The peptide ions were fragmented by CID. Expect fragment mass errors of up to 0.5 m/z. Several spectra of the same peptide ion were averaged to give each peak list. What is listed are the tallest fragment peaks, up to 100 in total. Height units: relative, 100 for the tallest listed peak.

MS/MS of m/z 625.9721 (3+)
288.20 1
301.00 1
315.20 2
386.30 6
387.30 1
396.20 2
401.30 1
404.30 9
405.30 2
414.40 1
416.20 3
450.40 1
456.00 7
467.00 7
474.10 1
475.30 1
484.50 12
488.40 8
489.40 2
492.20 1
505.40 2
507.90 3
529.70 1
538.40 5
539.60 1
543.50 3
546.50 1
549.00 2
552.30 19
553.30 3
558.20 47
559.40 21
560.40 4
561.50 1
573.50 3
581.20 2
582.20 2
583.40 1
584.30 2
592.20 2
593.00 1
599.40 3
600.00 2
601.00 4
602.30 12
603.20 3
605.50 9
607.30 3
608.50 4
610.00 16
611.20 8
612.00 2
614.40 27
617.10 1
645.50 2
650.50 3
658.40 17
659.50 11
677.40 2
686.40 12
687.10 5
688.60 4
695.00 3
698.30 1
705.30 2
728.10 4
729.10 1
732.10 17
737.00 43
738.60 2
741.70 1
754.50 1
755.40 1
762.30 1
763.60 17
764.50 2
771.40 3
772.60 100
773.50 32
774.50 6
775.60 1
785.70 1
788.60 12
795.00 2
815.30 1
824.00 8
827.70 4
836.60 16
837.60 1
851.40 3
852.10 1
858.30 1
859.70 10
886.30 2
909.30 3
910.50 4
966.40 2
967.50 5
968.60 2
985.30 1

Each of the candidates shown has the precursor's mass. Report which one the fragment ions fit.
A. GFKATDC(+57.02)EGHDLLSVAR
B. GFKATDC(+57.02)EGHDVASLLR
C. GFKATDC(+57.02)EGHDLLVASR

Which one? B, GFKATDC(+57.02)EGHDVASLLR.

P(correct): 0.99
Peak annotations:
772.60 y14^2
558.20 y15^3
737.00 y13^2
773.50 y7
559.40 y5
552.30 b10^2
763.60 y14-18^2
658.40 y6
836.60 y15^2
610.00 b11^2
686.40 y12^2
484.50 y9^2
602.30 b6-18
404.30 b4
488.40 y4
774.50 y7 M+1
386.30 b4-18
967.50 y9
560.40 y5 M+1
603.20 b6-18 M+1
695.00 b13^2
851.40 b16^2
505.40 b5
549.00 y10^2
968.60 y9 M+1
405.30 b4 M+1
489.40 y4 M+1
387.30 b4-18 M+1